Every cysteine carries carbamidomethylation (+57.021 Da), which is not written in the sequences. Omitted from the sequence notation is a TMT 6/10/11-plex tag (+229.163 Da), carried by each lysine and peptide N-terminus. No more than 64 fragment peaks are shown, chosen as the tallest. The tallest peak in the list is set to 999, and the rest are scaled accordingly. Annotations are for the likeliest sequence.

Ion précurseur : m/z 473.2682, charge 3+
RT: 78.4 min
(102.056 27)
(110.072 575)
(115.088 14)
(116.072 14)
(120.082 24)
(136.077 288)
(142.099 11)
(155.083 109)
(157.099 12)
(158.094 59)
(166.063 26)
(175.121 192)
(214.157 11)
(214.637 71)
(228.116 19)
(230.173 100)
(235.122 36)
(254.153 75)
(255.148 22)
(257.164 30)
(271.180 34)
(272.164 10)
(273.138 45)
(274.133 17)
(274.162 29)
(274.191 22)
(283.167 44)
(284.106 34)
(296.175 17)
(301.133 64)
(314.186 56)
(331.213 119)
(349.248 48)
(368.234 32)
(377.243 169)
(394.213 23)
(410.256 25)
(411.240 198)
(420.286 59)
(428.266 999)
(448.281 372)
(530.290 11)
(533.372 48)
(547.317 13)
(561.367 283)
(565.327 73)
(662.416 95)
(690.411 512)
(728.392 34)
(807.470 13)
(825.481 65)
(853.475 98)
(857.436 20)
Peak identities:
102.056 imm. E
110.072 imm. H
120.082 imm. F
136.077 imm. Y
155.083 internal PG
157.099 internal GV
158.094 y1-17
175.121 y1
214.637 y4^2
230.173 tag ion
235.122 internal HP
254.153 internal PGV
257.164 y2-17
273.138 internal YH-28
274.191 y2
283.167 y5^2
301.133 internal YH
314.186 y3-17
331.213 y3
349.248 a1
377.243 b1
410.256 y4-18
411.240 y4-17
420.286 a2
428.266 y4
448.281 b2
533.372 a3
561.367 b3
565.327 y5
662.416 a4
690.411 b4
728.392 y6
825.481 a5
853.475 b5
857.436 y7
Plausible peptides:
- FALEYHPGVR [99%]
Elemental formula: C64[13C]4H101N16[15N]O16 | Theoretical neutral mass: 1416.7717 Da | Mass error: +7.8 ppm | Explained intensity: 94% | Cleavages seen: 9 of 9 | Observed mass: 1416.783 Da

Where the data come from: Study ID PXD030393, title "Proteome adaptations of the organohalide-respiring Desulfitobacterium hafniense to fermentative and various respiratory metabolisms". The analysed material came from Desulfitobacterium hafniense DCB-2. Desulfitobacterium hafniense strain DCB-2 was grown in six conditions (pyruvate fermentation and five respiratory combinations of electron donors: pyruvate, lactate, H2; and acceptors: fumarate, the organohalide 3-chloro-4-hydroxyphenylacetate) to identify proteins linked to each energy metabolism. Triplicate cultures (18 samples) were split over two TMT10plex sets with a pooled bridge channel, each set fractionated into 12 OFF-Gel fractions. Sample details: strain: DCB-2; material: cells; extract: OFF-Gel peptide fraction; fraction: 10. The proteins had been digested by trypsin. Note that the data were acquired on Orbitrap Fusion Lumos with HCD fragmentation.